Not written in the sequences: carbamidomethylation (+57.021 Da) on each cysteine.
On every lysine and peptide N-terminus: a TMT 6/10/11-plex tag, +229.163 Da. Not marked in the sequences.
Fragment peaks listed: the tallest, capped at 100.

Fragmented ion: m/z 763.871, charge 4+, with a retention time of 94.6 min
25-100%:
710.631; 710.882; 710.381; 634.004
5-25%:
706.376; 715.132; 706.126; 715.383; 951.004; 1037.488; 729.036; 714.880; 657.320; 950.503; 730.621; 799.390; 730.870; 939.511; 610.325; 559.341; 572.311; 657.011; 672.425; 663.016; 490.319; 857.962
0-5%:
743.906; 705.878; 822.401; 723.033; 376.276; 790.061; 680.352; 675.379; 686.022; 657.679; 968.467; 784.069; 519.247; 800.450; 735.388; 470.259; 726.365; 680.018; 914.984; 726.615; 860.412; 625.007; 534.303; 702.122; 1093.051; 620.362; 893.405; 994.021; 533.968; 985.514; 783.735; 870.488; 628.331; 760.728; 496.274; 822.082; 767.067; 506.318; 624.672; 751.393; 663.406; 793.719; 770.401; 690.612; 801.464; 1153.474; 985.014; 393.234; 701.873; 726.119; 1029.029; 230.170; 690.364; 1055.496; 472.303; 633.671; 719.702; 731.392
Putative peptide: NKIENYEHIDNASS[Phospho]EIS[Phospho]NK (likely); or NKIENYEHIDNAS[Phospho]SEIS[Phospho]NK (unlikely)
From protein: Zinc finger protein, putative (PF3D7_0308100, O77322)
Species: Plasmodium falciparum
Ion assignments (first sequence):
376.28 y1
490.32 y2
657.32 y3
770.40 y4
1153.47 y7
472.30 b4++
675.38 b7++
743.91 b8++
496.27 b8+++
800.45 b9++
533.97 b9+++
857.96 b10++
572.31 b10+++
914.98 b11++
610.33 b11+++
950.50 b12++
634.00 b12+++
994.02 b13++
663.02 b13+++
799.39 b16+++
559.34 y3-H3PO4
672.43 y4-H3PO4
801.46 y5-H3PO4
968.47 y6-H3PO4
1055.50 y7-H3PO4
735.39 b8-NH3++
985.01 b13-H2O++
985.51 b13-NH3++
1093.05 b15-H3PO4++
230.17 cleaved tag
534.30 b9+++ iso1
951.00 b12++ iso1

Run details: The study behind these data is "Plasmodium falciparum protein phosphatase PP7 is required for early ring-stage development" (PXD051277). Origin (species): Plasmodium falciparum 3D7. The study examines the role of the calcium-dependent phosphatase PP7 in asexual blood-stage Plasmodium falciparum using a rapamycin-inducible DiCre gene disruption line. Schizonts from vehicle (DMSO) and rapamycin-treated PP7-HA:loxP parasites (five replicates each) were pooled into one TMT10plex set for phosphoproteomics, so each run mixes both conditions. Proteins were proteolysed with trypsin. MS/MS on Orbitrap Eclipse, fragmentation by CID.